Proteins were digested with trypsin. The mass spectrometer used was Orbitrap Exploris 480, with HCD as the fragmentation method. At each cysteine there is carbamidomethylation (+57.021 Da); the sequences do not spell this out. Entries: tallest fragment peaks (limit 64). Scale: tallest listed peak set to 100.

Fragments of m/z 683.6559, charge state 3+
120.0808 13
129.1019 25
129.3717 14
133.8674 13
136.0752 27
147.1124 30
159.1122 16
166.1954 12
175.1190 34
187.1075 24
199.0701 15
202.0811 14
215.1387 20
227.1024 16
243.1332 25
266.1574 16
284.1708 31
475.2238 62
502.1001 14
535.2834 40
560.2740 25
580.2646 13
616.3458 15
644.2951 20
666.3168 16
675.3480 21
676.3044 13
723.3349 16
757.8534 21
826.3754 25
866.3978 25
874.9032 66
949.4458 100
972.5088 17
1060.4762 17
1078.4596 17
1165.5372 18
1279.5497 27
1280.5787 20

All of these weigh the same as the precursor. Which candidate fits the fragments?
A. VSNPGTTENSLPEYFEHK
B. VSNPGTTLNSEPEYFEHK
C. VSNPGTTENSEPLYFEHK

Which one? B, VSNPGTTLNSEPEYFEHK. Number of matched b and y ions: 9 for A, 11 for B and 7 for C.

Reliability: 0.99
Identified fragments: immonium F 120.0808, y1-H2O 129.1019, immonium Y 136.0752, y1 147.1124, a2 159.1122, b2 187.1075, internal-SN 202.0811, internal-TL 215.1387, internal-EP 227.1024, y2 284.1708, y7^2+ 475.2238, y4 560.2740, y5 723.3349, y14^2+ 826.3754, y15-NH3^2+ 866.3978, y15^2+ 874.9032, y7 949.4458, y8-H2O 1060.4762, y9 1165.5372, y10 1279.5497